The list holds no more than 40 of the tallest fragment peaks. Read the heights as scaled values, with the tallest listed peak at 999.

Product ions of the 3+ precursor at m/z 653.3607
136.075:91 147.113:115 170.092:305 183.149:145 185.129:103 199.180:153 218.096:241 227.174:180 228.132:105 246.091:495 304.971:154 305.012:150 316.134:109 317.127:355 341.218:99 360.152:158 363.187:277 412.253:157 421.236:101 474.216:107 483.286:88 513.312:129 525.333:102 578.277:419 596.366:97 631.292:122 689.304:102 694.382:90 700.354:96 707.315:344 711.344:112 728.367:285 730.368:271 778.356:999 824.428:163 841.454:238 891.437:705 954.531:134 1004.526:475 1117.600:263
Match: NMALAGGLLLLLAESQSEK
Estimated probability: 0.99
Chemical formula: C85H148N22O28S
Monoisotopic mass: 1957.0554 Da
Matched intensity: 73%
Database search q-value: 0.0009
Fragment annotation:
y1: 147.11
y3: 363.19
y5: 578.28
y6: 707.32
y7: 778.36
y8: 891.44
y9: 1004.53
y10: 1117.60
b2: 246.09
b3: 317.13
b8: 728.37
b9: 841.45
b10: 954.53
y4-NH3: 474.22
y6-H2O: 689.30
b8-NH3: 711.34
b9-NH3: 824.43
a2: 218.10
internal-AL: 185.13
internal-LL-CO: 199.18
internal-LL: 227.17
internal-GGL: 228.13
internal-GGLL: 341.22

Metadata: Digest: trypsin. Acquisition details: instrument Q Exactive HF-X, fragmentation HCD.